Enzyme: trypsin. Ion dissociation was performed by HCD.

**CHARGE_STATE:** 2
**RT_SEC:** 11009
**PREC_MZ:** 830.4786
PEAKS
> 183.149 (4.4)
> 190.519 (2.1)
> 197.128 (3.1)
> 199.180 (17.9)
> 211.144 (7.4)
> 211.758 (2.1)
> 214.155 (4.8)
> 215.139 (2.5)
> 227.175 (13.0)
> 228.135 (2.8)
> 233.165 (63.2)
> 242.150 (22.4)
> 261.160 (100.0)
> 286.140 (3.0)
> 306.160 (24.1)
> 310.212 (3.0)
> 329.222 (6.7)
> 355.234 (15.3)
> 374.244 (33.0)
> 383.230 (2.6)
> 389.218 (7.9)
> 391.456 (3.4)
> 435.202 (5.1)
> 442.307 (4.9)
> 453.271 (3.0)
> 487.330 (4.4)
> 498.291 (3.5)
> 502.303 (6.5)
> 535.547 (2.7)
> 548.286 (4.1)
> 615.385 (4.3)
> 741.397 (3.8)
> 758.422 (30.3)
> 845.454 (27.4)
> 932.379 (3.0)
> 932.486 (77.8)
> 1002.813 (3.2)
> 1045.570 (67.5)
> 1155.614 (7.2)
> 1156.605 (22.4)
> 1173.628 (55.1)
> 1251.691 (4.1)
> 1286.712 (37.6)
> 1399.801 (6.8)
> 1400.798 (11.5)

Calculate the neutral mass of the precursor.
It is 1658.943 Da, since (m/z − 1.00728) × 2 gives that value.

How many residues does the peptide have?
Residue count: 14.

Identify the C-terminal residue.
The residue is arginine (R).

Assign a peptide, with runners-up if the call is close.
FLIIQLSSPLLEMR [99%]

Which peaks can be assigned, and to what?
y2 (306.160) | y3 (435.202) | y4 (548.286) | y6 (758.422) | y7 (845.454) | y8 (932.486) | y9 (1045.570) | y10 (1173.628) | y11 (1286.712) | y12 (1399.801) | b2 (261.160) | b3 (374.244) | b4 (487.330) | b5 (615.385) | y6-NH3 (741.397) | y10-H2O (1155.614) | y10-NH3 (1156.605) | a2 (233.165) | int. PL-CO (183.149) | int. LI-CO (199.180) | int. PL (211.144) | int. IQ-CO (214.155) | int. LI (227.175) | int. IQ (242.150) | int. IIQ (355.234) | int. PLLE (453.271) | y12 isotope (1400.798)

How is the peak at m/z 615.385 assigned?
The identity of the m/z 615.385 peak is b5: the first 5 residues (FLIIQ), charge 1+.

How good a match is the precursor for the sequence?
The error is -0.2 ppm relative to the theoretical m/z of 830.4788.